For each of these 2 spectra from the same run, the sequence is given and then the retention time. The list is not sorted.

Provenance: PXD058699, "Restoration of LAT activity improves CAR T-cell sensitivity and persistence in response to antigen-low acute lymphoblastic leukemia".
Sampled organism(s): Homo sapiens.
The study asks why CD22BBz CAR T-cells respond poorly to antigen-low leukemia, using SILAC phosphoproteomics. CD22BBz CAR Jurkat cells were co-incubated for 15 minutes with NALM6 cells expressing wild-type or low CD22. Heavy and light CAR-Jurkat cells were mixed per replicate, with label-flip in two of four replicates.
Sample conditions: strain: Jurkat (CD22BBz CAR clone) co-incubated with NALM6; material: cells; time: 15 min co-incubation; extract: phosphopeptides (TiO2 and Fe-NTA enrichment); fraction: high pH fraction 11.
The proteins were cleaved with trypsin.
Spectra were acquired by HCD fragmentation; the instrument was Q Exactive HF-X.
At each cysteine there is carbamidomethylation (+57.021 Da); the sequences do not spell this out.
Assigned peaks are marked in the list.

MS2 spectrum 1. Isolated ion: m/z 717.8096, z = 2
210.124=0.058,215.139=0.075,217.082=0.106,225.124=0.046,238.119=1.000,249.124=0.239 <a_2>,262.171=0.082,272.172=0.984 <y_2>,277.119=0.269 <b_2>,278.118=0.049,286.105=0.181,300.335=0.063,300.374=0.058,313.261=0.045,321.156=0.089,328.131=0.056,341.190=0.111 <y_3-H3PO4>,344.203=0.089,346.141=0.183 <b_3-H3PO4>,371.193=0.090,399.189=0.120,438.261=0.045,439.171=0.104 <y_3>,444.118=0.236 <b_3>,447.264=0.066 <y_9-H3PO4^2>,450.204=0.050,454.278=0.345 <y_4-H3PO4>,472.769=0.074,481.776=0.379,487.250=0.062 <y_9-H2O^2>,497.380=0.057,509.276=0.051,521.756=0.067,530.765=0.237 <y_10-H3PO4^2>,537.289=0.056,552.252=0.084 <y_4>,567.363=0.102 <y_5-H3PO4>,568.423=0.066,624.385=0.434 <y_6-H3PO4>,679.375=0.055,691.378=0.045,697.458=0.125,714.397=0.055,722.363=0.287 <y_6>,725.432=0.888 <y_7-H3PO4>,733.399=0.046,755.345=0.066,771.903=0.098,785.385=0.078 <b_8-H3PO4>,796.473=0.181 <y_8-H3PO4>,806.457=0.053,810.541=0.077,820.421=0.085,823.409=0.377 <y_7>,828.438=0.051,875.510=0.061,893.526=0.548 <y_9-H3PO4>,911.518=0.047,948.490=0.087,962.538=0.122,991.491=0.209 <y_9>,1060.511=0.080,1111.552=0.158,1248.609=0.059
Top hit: FES[Phospho]PATGILS[Phospho]PR
Confidence: high, 99%
Other possibilities: none close
Retention time: 85.7 min

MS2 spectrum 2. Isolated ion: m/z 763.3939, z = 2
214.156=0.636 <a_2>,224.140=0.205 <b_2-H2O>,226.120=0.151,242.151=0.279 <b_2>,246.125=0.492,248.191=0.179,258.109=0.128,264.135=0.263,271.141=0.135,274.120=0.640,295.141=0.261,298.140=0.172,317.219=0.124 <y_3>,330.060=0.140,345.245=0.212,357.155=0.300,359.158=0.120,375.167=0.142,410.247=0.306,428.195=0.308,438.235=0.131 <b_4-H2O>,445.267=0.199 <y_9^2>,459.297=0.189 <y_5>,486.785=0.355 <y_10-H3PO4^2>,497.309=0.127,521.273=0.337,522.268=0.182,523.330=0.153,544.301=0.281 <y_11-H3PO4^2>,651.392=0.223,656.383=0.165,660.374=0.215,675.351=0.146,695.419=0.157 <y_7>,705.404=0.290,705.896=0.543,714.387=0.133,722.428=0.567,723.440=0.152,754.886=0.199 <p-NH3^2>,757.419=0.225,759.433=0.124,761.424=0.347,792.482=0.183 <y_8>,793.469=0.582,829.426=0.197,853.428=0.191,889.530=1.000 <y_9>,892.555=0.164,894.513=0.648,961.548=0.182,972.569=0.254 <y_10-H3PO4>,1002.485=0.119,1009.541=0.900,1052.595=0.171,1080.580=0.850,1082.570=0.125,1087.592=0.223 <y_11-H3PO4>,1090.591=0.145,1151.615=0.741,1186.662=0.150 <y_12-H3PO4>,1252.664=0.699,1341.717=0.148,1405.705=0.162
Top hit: QIVDT[Phospho]PPHVAAGLK
Confidence: high, 99%
Other possibilities: none close
Retention time: 64.5 min